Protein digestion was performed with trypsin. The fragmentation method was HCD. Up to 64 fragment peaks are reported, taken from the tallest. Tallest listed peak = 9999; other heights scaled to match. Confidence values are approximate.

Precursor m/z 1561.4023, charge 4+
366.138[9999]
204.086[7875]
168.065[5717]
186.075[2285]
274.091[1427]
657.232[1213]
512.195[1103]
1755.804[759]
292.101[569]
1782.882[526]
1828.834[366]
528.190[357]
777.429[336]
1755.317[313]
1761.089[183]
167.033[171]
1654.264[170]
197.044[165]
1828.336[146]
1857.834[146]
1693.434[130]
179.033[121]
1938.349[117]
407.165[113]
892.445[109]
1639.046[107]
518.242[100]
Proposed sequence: unidentified
Observed mass: 6241.580 Da